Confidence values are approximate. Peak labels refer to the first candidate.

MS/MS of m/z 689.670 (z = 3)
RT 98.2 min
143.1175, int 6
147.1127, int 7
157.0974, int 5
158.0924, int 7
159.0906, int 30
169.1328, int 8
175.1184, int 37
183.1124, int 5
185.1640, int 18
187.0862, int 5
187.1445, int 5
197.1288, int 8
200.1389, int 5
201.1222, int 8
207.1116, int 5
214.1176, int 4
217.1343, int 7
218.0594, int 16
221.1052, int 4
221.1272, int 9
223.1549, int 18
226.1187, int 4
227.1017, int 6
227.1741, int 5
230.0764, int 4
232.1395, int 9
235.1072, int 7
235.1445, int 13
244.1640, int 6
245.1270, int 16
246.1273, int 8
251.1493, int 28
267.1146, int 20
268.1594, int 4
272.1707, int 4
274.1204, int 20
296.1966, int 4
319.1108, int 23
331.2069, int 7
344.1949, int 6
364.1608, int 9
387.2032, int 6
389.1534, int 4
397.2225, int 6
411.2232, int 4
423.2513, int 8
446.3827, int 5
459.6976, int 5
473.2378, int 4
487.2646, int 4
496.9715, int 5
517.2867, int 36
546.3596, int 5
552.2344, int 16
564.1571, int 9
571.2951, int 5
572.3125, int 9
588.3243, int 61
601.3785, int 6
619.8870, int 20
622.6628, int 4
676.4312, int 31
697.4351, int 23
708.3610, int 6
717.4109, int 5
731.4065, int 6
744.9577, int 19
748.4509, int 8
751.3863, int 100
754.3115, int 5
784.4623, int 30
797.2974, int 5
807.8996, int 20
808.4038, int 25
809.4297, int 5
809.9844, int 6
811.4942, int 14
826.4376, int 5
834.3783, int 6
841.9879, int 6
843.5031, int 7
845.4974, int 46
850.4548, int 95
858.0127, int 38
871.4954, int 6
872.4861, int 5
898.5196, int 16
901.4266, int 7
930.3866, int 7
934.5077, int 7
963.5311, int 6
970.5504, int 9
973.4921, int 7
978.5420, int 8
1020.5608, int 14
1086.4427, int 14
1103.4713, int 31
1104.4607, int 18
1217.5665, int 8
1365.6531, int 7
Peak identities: y6 (751.3863); y7 (850.4548); y5 (588.3243); y1 (175.1184); y4 (517.2867); imm W (159.0906); y9 (1020.5608); b10-NH3 (1086.4427); y2 (232.1395); a2 (169.1328); b2 (197.1288); y3 (331.2069); y1-NH3 (158.0924); b3 (344.1949); y8 (963.5311); y5-NH3 (571.2951); b4 (473.2378)
Sequence: VPFESEDNQGIVYAWVGR as its M+1 isotope (0.90)
Mods: none | Intensity explained: 34% | Bonds covered: 12 of 17 | Protein: Protein flightless-1 homolog (FLII, Q13045) | Protein's organism: Homo sapiens | Order not shown by the fragments: V1-P2, S5-Q9

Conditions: Sample organism: Homo sapiens. Experimental condition: material: cultured cells; fraction: HILIC fraction 10. Digested with trypsin. The experiment used HCD for fragmentation.